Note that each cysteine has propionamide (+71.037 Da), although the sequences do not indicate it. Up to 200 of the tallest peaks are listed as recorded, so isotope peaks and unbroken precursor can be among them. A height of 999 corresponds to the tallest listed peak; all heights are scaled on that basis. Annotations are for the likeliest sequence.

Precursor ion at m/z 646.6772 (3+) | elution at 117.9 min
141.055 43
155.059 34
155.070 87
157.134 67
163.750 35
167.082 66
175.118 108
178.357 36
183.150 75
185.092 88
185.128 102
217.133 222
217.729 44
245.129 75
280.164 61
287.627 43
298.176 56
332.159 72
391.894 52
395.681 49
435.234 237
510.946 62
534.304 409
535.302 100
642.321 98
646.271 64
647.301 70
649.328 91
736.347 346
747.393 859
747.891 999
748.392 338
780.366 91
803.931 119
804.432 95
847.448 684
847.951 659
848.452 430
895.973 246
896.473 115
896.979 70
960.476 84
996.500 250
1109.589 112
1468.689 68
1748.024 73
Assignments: nothing assigned
Candidate: unassigned
Measured neutral mass: 1937.010 Da

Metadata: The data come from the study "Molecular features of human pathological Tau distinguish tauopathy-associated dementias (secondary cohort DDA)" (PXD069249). Source organism: Homo sapiens. Enzymatic digestion was performed using trypsin. Instrument: Q Exactive HF; fragmentation: HCD.